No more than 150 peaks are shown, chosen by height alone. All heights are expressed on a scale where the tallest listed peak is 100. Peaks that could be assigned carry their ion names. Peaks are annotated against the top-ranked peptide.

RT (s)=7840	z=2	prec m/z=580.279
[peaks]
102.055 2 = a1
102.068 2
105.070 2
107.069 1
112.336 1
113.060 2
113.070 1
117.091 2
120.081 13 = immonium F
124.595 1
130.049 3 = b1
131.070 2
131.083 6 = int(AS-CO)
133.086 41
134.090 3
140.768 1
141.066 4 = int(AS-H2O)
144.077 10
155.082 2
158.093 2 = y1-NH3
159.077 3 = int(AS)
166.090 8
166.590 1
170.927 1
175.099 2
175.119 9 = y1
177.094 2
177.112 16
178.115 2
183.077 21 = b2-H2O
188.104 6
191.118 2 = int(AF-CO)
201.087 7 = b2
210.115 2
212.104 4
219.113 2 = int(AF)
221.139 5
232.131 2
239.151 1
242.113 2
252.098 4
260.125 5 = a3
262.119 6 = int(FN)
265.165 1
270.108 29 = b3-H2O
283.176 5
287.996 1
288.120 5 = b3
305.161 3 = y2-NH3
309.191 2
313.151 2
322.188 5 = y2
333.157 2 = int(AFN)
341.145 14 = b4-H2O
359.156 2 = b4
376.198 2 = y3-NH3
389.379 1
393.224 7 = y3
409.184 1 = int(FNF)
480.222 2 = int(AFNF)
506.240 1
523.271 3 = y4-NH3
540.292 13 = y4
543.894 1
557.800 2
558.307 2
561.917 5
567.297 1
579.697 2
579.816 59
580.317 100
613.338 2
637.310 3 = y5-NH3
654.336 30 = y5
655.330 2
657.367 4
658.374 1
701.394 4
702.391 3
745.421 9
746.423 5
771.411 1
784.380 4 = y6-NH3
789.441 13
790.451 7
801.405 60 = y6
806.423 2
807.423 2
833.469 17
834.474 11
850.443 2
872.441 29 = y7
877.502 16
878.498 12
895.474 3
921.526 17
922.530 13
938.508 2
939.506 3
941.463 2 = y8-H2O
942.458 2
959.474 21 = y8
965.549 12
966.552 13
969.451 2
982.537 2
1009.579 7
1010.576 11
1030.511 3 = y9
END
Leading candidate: (+42.01)-SASAFNFAFR
Confidence in the match: high, 99%
Modifications: acetylation on the N-terminus | Calculated monoisotopic mass: 1158.5458 Da | Backbone bonds with an ion: 9 of 9 | Species: Saccharomyces cerevisiae | Observed mass: 1158.543 Da | Order taken from the database: none

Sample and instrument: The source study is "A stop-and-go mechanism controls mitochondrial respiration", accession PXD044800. Taxonomy: Saccharomyces cerevisiae. Sample conditions: material: mitochondria. The digesting enzyme was trypsin. Acquisition instrument: Orbitrap Exploris 480.